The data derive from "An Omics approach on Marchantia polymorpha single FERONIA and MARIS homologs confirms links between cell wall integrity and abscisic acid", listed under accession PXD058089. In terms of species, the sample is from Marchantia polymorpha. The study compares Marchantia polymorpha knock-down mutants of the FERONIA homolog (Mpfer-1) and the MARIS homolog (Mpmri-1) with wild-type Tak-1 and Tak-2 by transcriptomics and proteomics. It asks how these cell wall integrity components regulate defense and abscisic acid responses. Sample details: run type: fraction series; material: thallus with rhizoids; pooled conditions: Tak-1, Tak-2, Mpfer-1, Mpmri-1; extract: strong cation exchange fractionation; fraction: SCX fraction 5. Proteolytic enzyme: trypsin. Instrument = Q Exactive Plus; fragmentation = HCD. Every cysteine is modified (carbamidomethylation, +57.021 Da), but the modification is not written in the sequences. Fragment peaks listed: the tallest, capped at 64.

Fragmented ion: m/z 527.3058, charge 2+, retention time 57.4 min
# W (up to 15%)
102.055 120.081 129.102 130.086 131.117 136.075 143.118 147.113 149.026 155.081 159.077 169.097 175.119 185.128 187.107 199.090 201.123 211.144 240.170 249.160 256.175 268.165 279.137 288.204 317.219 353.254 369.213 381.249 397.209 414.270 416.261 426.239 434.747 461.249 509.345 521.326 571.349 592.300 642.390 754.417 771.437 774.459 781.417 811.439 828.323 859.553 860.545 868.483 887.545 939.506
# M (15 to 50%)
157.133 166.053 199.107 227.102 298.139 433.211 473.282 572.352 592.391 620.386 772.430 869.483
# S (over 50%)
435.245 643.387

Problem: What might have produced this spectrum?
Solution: ALPEAVGQLR
Probability correct: 99%
Lower-ranked matches: none in contention

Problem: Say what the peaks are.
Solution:
175.12,y1+
288.20,y2+
416.26,y3+
473.28,y4+
572.35,y5+
643.39,y6+
772.43,y7+
869.48,y8+
435.25,y8++
185.13,b2+
754.42,y7-H2O+
426.24,y8-H2O++
157.13,a2+
199.11,int PE-CO
211.14,int LP
227.10,int PE
298.14,int PEA
397.21,int PEAV
102.06,immonium E

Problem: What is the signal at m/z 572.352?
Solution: m/z: 572.352 | Ion: y5+ | Description: the last 5 residues (VGQLR), charge 1+

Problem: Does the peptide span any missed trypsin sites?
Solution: None present.

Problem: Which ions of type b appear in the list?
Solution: b2.